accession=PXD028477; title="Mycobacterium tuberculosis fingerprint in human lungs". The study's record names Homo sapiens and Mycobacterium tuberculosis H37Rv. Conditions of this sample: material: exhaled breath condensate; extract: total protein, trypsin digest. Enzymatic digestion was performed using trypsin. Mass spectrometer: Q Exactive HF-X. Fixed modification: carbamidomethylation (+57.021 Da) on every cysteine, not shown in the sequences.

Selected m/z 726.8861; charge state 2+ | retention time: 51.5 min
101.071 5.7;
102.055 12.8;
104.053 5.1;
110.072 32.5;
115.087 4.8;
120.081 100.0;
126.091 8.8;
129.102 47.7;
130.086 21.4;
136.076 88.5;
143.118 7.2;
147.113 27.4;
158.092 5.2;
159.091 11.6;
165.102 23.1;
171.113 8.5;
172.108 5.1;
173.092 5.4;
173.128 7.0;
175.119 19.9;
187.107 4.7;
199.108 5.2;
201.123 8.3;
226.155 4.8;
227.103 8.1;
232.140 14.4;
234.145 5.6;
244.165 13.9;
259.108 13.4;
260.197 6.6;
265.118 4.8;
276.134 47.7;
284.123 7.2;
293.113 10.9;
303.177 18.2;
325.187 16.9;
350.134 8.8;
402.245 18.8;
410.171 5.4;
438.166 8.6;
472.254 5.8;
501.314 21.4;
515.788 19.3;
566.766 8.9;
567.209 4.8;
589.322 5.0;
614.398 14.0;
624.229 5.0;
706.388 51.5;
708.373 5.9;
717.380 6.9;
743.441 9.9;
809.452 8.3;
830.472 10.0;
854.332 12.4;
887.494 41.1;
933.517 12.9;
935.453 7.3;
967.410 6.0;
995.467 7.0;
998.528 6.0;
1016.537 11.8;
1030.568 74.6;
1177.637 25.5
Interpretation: FQFPGK(ac)PGIYTR, probability 0.40
Measured neutral mass: 1451.758 Da
Assigned peaks:
101.071,imm(Q)
120.081,imm(F)
126.091,imm(K(ac)-NH3)
136.076,imm(Y)
143.118,imm(K(ac))
158.092,y1-NH3
171.113,int(GI)
175.119,y1
259.108,b2-NH3
265.118,int(YT)
276.134,b2
325.187,int(PGK(ac))
472.254,int(FPGK(ac))
515.788,y9++
589.322,y10++
706.388,y6
933.517,y8
1030.568,y9
1177.637,y10